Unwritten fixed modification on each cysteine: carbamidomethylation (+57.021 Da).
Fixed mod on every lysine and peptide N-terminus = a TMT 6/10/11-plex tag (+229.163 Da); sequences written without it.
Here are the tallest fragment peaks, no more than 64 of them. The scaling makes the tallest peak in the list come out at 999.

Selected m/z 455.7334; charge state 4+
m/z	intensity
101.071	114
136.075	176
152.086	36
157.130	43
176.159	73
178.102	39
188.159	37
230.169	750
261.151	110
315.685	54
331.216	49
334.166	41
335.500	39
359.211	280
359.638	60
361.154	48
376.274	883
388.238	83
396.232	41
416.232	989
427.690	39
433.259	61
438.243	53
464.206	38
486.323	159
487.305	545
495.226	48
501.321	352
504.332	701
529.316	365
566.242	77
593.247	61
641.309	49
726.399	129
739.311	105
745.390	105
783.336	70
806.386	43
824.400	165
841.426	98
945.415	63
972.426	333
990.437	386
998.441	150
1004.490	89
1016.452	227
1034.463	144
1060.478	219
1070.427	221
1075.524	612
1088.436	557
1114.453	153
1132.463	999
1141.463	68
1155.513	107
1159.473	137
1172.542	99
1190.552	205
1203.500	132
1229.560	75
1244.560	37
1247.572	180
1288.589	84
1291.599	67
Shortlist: {"EGITDAYDAIQK and a calcium ion in place of two protons (+37.947 Da), position not fixed by the fragments": "90%"}
Source protein: Tetraspanin (NEMVEDRAFT_v1g236446, A7RLE8)
Organism: Nematostella vectensis
Identified fragments:
101.071 imm(Q)
136.075 imm(Y)
230.169 intact tag
331.216 a1
359.211 b1
376.274 y1
388.238 a2
416.232 b2
486.323 y2-H2O
487.305 y2-NH3
501.321 a3
504.332 y2
529.316 b3
745.390 b5
824.400 y5-NH3
841.426 y5
1004.490 y6
1075.524 y7
1114.453 b8-H2O
1132.463 b8
1172.542 y8-H2O
1190.552 y8
1203.500 b9
1291.599 y9

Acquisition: Sample species: Nematostella vectensis. Sample conditions: material: decellularized mesoglea (extracellular matrix). The proteins underwent trypsin digestion. Data acquired on Q Exactive.